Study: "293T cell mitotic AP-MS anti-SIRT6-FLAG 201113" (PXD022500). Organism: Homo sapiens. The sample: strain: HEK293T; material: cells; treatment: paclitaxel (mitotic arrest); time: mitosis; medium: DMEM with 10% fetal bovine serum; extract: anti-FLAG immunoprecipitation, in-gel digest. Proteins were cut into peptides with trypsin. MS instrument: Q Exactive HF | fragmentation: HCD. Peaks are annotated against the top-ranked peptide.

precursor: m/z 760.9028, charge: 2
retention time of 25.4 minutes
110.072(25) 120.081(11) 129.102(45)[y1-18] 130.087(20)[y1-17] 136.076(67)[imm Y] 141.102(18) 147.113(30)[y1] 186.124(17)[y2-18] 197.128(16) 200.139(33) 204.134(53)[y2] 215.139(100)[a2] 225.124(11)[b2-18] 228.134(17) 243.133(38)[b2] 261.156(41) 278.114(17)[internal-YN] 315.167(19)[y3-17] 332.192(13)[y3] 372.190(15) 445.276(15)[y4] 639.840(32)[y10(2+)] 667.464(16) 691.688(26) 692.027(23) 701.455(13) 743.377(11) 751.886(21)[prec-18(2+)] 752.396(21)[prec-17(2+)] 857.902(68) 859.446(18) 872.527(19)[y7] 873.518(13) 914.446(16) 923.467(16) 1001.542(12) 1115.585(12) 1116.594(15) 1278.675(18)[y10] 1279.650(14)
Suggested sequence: EIYNEK[Carbamidomethyl]ELLQGK 45%; or EIYNEKE[Carbamidomethyl]LLQGK 25%
The peaks do not settle the modification site.